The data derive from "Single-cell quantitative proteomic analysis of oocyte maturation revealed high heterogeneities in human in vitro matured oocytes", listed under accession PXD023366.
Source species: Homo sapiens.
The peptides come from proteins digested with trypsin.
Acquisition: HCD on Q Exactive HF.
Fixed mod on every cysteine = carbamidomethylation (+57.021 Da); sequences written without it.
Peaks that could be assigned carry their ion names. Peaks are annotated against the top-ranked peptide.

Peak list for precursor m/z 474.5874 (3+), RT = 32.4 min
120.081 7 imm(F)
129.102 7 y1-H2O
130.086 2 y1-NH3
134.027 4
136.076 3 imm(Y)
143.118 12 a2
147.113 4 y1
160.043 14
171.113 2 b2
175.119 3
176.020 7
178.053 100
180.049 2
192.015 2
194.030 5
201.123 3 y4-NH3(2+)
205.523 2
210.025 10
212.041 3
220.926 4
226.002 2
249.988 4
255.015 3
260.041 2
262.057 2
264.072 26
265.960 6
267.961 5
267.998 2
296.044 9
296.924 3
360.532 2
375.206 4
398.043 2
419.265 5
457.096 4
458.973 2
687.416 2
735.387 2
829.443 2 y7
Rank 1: GIEVGHTFYLGTK
Certainty: 90%
Other contenders: nothing close
Share of listed intensity explained: 15%
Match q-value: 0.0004
Protein: Probable proline--tRNA ligase, mitochondrial (PARS2, Q7L3T8)
Position in protein: 304-316
Organism: Homo sapiens
Stretches of unproven order: G1-I2, E3-H6, T7-T12